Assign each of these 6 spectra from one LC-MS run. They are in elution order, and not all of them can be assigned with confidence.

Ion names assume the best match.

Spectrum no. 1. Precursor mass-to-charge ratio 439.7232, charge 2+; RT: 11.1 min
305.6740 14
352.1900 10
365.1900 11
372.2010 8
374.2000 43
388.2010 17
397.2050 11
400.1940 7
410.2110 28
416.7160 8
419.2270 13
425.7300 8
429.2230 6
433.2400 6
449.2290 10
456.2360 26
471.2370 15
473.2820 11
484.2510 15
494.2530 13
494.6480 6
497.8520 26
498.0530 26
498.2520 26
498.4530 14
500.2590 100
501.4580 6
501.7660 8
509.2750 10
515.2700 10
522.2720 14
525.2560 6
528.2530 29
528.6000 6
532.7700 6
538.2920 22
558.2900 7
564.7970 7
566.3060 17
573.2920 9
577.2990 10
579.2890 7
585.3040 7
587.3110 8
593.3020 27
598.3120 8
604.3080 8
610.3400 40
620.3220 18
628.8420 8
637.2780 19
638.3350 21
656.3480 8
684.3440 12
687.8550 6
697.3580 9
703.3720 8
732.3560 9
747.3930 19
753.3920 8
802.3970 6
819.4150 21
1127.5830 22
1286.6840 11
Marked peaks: none made
Hits: not identified

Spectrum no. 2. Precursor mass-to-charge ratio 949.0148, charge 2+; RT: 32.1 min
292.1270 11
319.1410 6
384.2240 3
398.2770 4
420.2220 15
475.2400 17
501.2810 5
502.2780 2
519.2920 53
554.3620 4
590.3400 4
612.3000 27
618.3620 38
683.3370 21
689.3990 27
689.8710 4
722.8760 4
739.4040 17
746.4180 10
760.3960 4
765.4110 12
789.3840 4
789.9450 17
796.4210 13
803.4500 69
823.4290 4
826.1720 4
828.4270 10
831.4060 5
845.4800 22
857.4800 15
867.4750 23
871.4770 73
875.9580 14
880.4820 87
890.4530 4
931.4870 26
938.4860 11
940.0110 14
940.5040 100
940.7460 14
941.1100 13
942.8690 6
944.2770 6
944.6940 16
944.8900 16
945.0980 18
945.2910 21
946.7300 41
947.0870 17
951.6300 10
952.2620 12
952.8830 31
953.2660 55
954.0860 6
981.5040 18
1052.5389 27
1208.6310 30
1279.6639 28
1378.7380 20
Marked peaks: 319.1410: y2, 475.2400: y3, 612.3000: y4, 683.3370: y5, 796.4210: y6, 981.5040: y8, 1052.5389: y9, 1208.6310: y11, 1279.6639: y12, 1378.7380: y13, 689.8710: y13++, 739.4040: y14++, 803.4500: y15++, 292.1270: b2, 420.2220: b3, 519.2920: b4, 618.3620: b5, 689.3990: b6, 746.4180: b7, 845.4800: b8, 789.9450: b15++, 871.4770: b16++, 501.2810: b4-H2O, 940.0110: p-H2O++, 940.5040: p-NH3++, 398.2770: internal KVVA
Hits:
* YQKVVAGVANALAHRYH (99%)

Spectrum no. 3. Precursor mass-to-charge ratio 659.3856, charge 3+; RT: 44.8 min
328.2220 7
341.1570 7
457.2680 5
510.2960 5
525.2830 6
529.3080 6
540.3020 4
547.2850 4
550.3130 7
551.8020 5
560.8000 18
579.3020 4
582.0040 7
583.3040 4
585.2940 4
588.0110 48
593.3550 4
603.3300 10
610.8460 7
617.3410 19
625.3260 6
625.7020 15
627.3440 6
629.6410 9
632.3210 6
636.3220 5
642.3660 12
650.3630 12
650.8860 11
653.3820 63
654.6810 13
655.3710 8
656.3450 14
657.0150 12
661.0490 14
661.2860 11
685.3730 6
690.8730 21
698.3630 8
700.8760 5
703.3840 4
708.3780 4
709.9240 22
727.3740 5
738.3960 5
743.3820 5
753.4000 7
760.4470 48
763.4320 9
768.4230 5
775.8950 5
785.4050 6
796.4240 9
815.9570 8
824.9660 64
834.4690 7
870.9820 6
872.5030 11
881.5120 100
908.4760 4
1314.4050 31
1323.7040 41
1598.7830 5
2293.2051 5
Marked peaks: 763.4320: y7, 834.4690: y8, 510.2960: y10++, 653.3820: y13++, 709.9240: y14++, 760.4470: y15++, 824.9660: y16++, 550.3130: y16+++, 881.5120: y17++, 588.0110: y17+++, 625.7020: y18+++, 328.2220: b3, 457.2680: b4, 815.9570: y16-H2O++, 872.5030: y17-H2O++, 540.3020: b5-H2O
Hits:
* TLLETLGKTGKAVSYLGPK (90%)
Protein's organism: Camelus dromedarius

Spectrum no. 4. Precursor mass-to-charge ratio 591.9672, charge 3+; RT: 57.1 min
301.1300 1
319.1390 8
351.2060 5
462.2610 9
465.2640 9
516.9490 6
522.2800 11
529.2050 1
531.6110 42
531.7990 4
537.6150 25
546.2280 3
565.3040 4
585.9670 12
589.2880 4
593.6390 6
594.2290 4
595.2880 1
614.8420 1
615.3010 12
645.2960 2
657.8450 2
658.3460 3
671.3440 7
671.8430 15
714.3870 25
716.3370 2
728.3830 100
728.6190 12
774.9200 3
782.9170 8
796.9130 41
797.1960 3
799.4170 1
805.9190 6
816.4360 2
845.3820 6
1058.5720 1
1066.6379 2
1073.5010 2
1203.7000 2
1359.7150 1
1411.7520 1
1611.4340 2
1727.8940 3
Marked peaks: 319.1390: y2, 351.2060: y5++, 816.4360: y6, 465.2640: y7++, 1058.5720: y8, 565.3040: y9++, 614.8420: y10++, 462.2610: y11+++, 546.2280: b4, 645.2960: b5, 716.3370: b6, 845.3820: b7, 1073.5010: b9, 615.3010: b10++, 671.8430: b11++, 728.3830: b12++, 796.9130: b13++, 301.1300: y2-H2O, 799.4170: y6-NH3, 529.2050: b4-NH3, 585.9670: p-H2O+++
Hits:
* [-17.0265]-QYDRVAELDRLLHY (99%)
Protein's organism: Camelus dromedarius

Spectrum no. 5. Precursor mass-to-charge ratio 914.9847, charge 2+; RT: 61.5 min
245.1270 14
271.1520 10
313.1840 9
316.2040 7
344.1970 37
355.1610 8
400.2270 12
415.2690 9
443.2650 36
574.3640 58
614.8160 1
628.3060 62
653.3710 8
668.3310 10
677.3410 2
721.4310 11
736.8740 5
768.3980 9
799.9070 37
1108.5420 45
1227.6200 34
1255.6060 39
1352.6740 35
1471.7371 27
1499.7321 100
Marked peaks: 574.3640: y5, 721.4310: y6, 313.1840: b3, 400.2270: b4, 653.3710: b6, 768.3980: b7, 1108.5420: b10, 1255.6060: b11, 628.3060: b11++, 1352.6740: b12, 1499.7321: b13, 799.9070: b14++, 668.3310: b12-NH3++, 1227.6200: a11, 1471.7371: a13, 245.1270: internal FP, 344.1970: internal PFV, 443.2650: internal PFVV
Hits:
* IQASPRDPENFPFVVL (98%)
Protein's organism: Camelus dromedarius

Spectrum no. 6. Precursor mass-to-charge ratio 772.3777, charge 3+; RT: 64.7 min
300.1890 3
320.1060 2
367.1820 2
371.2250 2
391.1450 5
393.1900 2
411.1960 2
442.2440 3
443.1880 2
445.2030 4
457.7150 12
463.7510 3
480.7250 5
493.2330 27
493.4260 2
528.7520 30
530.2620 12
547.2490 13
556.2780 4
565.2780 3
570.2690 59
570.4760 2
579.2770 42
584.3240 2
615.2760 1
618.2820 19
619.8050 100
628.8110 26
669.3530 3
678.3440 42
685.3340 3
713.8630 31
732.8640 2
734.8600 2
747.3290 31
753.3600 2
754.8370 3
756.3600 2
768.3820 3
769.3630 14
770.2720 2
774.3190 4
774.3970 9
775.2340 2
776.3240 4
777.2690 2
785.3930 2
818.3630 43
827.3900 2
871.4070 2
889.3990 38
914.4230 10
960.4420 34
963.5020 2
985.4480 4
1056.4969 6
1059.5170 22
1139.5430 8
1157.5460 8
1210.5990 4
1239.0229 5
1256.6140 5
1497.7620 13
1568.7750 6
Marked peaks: 320.1060: y3, 391.1450: y4, 547.2490: y5, 618.2820: y6, 747.3290: y7, 818.3630: y8, 889.3990: y9, 445.2030: y9++, 960.4420: y10, 480.7250: y10++, 1059.5170: y11, 530.2620: y11++, 615.2760: b5, 785.3930: b7, 393.1900: b7++, 914.4230: b8, 457.7150: b8++, 985.4480: b9, 493.2330: b9++, 1056.4969: b10, 528.7520: b10++, 1157.5460: b11, 579.2770: b11++, 1256.6140: b12, 628.8110: b12++, 678.3440: b13++, 713.8630: b14++, 1497.7620: b15, 1568.7750: b16, 1139.5430: b11-H2O, 570.2690: b11-H2O++, 619.8050: b12-H2O++
Hits:
* [+42.0106]-SAEREVAEAATVVAAAEARAGED (99%)
Protein's organism: Camelus dromedarius

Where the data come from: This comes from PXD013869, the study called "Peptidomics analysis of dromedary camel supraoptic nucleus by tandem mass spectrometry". Derived from Camelus dromedarius. Recorded for this sample: run type: fraction series; material: supraoptic nucleus; setting: summer; extract: aqueous 2,5-dihydroxybenzoic acid extract, C18 HPLC fraction. The peptides went into the measurement without being digested by a protease. Measured on impact HD.